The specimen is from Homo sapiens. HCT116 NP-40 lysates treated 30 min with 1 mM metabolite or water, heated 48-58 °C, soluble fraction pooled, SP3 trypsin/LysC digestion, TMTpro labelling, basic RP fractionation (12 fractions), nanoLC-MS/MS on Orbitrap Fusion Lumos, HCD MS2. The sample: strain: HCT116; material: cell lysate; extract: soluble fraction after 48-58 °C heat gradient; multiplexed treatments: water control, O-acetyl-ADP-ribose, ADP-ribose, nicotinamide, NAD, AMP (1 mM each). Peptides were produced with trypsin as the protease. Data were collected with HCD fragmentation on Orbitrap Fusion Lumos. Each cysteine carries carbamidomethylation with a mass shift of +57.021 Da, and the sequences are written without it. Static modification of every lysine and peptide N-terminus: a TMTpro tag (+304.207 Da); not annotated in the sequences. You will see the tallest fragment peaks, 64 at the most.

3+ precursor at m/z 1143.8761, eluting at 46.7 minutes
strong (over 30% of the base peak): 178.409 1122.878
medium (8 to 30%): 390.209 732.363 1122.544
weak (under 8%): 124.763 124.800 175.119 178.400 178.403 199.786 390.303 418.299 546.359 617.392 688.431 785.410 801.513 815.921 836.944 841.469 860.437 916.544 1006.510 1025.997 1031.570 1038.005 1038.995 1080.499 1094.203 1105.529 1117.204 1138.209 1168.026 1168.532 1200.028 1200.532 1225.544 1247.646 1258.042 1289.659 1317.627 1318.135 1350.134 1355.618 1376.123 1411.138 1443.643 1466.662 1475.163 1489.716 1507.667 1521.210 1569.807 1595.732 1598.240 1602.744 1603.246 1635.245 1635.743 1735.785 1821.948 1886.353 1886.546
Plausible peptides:
  LQAALDDEEAGGRPAM[Oxidation]EPGN[Ammonia-loss]GSLDLGGDSAGR, long shot
Assignments: {"175.119": "y1", "390.209": "y4", "390.303": "a1", "418.299": "b1", "546.359": "b2", "617.392": "b3", "688.431": "b4", "732.363": "y8", "801.513": "b5", "815.921": "b13++", "916.544": "b6", "1031.570": "b7", "1038.005": "b17++", "1122.544": "parent-CH4SO+++", "1138.209": "parent-NH3+++", "1168.026": "y25-CH4SO++", "1168.532": "y25-CH4SO++ 13C", "1200.028": "y25++", "1200.532": "y25++ 13C", "1289.659": "b9", "1355.618": "y15", "1466.662": "y16-H2O", "1735.785": "y19-CH4SO"}